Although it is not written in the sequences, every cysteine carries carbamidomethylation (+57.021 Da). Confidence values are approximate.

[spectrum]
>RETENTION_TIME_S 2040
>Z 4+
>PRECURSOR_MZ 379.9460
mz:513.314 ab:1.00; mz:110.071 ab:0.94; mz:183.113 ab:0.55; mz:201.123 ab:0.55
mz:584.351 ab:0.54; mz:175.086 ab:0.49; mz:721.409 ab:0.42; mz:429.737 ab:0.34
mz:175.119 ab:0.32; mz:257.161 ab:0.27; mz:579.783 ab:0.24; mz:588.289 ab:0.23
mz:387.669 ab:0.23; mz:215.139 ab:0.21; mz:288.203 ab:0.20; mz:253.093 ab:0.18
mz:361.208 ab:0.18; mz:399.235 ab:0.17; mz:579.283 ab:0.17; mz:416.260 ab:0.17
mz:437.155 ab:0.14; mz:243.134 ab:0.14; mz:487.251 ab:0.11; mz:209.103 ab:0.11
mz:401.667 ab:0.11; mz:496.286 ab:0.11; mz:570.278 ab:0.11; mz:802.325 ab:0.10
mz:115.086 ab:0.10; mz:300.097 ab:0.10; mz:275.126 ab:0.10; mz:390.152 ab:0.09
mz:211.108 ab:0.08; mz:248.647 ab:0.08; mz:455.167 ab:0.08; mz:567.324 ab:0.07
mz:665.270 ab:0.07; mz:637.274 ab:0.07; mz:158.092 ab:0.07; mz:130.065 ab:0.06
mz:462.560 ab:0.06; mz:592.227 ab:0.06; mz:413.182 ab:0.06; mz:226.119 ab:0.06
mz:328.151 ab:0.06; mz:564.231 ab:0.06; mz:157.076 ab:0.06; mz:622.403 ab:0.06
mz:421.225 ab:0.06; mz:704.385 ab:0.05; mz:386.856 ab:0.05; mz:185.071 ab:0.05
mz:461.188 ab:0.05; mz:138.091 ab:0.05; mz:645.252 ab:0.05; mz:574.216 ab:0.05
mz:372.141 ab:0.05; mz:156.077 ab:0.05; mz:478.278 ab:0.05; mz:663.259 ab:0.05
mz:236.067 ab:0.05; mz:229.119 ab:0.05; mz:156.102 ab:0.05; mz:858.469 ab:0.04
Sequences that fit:
* IEVW[+15.9949]DHHAPQLR [very likely]
PTMs: oxidation on W4
Chemical formula: C68H101N21O19
Monoisotopic mass: 1515.7583 Da
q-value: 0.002
Order not fixed by the main ion series: I1-E2
Marked peaks: Imm-H (110.071); y1-NH3 (158.092); y1 (175.119); int(EV-CO) (201.123); int(HA) (209.103); int(EV-H2O) (211.108); a2 (215.139); int(PQ) (226.119); int(EV) (229.119); b2 (243.134); y4-NH3²⁺ (248.647); int(DH) (253.093); y4²⁺ (257.161); int(HH) (275.126); y2 (288.203); y6²⁺ (361.208); int(DHH) (390.152); y3-NH3 (399.235); y3 (416.260); y7-NH3²⁺ (421.225); y7²⁺ (429.737); int(W[+15.9949]DH) (455.167); int(DHHA) (461.188); y8²⁺ (487.251); y4-NH3 (496.286); y4 (513.314); y5-NH3 (567.324); y9-H2O²⁺ (579.283); y9-H2O²⁺ 13C (579.783); y5 (584.351); y9²⁺ (588.289); int(W[+15.9949]DHH) (592.227); y6-NH3 (704.385); y6 (721.409); y7 (858.469)

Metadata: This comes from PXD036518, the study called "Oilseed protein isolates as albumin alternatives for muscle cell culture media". Recorded for this sample: organism: Brassica napus; material: rapeseed protein isolate; extract: alkaline extraction, acid precipitation, soluble at pH 7.2, ultrafiltration 3 kDa. Digest: trypsin. Fragmentation by HCD; spectra measured on Orbitrap Exploris 480.